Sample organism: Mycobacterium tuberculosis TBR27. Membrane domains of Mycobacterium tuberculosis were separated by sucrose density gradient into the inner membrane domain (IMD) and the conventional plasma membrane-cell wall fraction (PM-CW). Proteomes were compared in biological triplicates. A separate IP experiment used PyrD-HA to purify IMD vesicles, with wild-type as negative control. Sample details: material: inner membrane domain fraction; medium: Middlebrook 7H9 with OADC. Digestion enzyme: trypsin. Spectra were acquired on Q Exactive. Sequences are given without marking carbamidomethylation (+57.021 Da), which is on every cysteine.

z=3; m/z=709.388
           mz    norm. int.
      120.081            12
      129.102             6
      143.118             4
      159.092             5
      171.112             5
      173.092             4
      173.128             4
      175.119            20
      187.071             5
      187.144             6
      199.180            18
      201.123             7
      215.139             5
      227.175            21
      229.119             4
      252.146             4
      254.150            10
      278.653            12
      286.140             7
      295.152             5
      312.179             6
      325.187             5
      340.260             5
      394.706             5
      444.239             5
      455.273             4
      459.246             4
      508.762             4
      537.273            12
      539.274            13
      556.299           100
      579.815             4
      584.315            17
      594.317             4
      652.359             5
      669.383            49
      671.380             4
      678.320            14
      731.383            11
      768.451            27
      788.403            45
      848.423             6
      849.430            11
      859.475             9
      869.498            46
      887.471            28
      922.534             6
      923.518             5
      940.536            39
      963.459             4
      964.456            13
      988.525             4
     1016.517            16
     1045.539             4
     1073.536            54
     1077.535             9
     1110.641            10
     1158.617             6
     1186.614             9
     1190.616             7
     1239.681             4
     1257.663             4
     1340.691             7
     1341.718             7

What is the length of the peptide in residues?
Peptide length = 19 residues.

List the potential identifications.
RALNEFGVEGLATVIPFHR
Reliability: almost certain
Other candidates: none in contention

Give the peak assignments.
- y1, 175.119
- y2, 312.179
- y3, 459.246
- y4, 556.299
- y4²⁺, 278.653
- y5, 669.383
- y6, 768.451
- y7, 869.498
- y8, 940.536
- y10, 1110.641
- y11, 1239.681
- b4, 455.273
- b5, 584.315
- b6, 731.383
- b7, 788.403
- b7²⁺, 394.706
- b8, 887.471
- b8²⁺, 444.239
- b9, 1016.517
- b9²⁺, 508.762
- b10, 1073.536
- b10²⁺, 537.273
- b11, 1186.614
- b12, 1257.663
- y2-NH3, 295.152
- y4-NH3, 539.274
- y5-NH3, 652.359
- y8-H2O, 922.534
- b13-H2O, 1340.691
- a8, 859.475
- a9, 988.525
- a10, 1045.539
- a11, 1158.617
- int. GL-CO, 143.118
- int. GL, 171.112
- int. AT, 173.092
- int. TV-CO, 173.128
- int. EG, 187.071
- int. TV, 201.123
- int. VE, 229.119
- int. GVE, 286.140
- F immonium, 120.081

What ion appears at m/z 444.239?
At m/z 444.239 the ion is b8²⁺, which denotes the first 8 residues (RALNEFGV), charge 2+.

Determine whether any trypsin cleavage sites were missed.
Cleavage did not occur after R1; the total is 1.

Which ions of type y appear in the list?
y1, y2, y3, y4, y5, y6, y7, y8, y10 and y11.